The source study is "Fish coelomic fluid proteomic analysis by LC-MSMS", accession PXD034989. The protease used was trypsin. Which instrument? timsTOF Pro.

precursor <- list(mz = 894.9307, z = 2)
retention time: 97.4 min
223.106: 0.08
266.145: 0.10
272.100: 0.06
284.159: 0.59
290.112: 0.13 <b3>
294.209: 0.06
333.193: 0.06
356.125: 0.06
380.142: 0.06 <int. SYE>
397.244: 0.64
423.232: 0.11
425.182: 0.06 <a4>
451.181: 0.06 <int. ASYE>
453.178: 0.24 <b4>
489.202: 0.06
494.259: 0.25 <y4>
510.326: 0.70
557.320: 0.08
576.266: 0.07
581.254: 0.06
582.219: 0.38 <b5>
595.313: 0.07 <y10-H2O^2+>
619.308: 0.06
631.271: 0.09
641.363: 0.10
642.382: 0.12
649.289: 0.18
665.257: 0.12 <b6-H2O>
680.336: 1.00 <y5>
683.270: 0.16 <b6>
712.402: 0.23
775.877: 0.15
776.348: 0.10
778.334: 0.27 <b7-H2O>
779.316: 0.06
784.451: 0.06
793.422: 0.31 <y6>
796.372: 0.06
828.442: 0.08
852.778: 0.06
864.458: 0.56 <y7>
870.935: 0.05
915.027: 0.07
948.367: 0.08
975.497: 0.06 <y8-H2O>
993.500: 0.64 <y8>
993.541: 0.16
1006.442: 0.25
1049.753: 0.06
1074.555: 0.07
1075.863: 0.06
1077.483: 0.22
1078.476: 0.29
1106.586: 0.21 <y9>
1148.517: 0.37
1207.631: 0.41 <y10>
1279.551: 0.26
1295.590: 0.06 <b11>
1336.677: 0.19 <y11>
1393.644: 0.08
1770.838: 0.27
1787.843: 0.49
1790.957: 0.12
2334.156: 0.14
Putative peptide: MASYETIEAIWAEFK (confidence 0.99)
Mods: none
Formula: C83H121N17O25S
Theoretical neutral mass: 1787.8440 Da
Intensity explained: 42%
Cleavages seen: 9 of 14
From protein: Vitellogenin (LOC115192166, A0A674F724)